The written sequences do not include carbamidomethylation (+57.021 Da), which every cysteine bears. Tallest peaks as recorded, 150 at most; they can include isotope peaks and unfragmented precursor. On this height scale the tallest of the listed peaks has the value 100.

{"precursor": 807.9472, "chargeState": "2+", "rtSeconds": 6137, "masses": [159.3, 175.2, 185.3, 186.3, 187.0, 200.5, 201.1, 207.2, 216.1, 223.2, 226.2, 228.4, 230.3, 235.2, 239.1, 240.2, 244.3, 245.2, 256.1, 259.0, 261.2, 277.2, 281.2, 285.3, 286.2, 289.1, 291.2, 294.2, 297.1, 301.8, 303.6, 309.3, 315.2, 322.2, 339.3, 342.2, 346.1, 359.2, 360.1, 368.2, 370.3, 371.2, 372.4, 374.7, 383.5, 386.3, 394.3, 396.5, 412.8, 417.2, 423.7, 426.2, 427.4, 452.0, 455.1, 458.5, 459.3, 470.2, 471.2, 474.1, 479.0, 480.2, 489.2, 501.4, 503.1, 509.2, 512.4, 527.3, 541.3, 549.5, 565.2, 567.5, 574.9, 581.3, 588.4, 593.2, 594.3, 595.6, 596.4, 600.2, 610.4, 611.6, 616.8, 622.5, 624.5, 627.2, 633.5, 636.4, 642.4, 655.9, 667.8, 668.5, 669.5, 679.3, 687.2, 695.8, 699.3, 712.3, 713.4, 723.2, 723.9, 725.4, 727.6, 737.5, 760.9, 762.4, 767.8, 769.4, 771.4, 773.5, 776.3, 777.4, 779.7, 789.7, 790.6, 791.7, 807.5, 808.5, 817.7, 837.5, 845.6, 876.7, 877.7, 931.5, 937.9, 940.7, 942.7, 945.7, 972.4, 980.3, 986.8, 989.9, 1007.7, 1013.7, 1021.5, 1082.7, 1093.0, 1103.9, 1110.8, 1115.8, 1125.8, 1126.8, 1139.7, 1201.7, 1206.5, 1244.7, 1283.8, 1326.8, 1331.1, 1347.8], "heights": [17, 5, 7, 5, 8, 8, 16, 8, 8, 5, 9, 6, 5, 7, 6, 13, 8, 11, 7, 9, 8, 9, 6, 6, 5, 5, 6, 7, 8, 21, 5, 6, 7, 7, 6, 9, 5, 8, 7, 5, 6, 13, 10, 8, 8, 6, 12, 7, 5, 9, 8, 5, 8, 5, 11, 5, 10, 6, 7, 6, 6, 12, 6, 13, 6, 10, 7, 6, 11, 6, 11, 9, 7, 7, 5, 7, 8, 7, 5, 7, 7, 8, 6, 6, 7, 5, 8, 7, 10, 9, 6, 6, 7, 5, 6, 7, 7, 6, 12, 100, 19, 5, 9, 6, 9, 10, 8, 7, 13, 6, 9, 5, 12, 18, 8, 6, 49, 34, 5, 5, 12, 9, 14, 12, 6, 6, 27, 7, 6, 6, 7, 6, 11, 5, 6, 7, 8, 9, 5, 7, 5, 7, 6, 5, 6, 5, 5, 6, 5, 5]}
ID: GLPPFNIYLVEAGPK, 99%
Modifications: none
Calculated mass: 1613.8817 Da
Error: -1.2 ppm
Cleavages seen: 9 of 14
Protein match: NADH dehydrogenase II (DR_0950, Q9RVS2)
Observed mass: 1613.880 Da
Ion assignments: 226.2 is y2-H2O, 240.2 is a3, 244.3 is y2, 501.4 is y5, 512.4 is b5, 600.2 is y6, 713.4 is y7, 723.2 is y13++, 779.7 is y14++, 876.7 is y8, 1347.8 is y12

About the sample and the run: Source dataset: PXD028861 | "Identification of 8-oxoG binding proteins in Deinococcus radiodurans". The analysed material came from Deinococcus radiodurans R1 = ATCC 13939 = DSM 20539. Digestion of the proteins employed trypsin. How were the ions fragmented? By HCD. Low-resolution MS/MS; allow 0.5 m/z on fragment masses.